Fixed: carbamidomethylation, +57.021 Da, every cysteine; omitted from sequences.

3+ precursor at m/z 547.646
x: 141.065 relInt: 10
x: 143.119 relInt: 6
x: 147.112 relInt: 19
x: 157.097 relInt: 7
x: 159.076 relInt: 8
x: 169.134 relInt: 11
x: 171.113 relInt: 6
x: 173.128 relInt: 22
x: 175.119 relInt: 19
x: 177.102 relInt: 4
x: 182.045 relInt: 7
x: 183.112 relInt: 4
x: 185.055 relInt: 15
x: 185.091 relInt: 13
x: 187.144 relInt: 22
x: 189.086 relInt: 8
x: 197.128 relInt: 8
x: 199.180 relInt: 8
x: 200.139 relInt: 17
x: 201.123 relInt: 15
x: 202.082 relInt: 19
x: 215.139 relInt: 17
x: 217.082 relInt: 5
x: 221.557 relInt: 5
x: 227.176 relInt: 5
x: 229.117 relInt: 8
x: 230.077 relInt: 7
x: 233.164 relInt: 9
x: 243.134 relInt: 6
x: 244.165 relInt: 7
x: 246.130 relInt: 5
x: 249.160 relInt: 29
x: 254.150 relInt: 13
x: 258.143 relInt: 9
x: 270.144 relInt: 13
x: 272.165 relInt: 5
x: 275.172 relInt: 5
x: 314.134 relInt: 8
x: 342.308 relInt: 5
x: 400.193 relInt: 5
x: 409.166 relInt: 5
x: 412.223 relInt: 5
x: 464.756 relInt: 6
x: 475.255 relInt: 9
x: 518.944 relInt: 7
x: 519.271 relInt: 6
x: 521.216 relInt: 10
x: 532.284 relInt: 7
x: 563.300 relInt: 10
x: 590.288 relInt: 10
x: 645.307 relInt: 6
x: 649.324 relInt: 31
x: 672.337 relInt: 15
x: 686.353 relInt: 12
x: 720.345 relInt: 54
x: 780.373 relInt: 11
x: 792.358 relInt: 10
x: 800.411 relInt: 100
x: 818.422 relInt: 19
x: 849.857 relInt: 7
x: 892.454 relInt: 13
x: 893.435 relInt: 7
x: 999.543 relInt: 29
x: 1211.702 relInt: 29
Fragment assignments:
800.411 y7
999.543 y9
1211.702 y11
147.112 y1
141.065 b2-H2O
475.255 y4
258.143 y2-NH3
159.076 b2
464.756 y8²⁺
412.223 b5-H2O
275.172 y2
Potential peptides:
  GTGTIIVAKPLDAEQK [very high, 99%]
Monoisotopic mass: 1639.9145 Da
Share of listed intensity explained: 28%
Bonds covered: 8 of 15
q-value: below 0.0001
Protein: Protocadherin Fat 1 (FAT1, Q14517)
Order not fixed by the main ion series: G1-T2, G3-I5, I6-V7, P10-D12, A13-E14

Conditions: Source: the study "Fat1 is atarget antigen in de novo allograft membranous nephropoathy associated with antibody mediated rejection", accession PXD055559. The analysed material came from Homo sapiens. Sample conditions: material: kidney allograft glomeruli (laser-microdissected, FFPE). Digestion was done with trypsin. MS used: Q Exactive.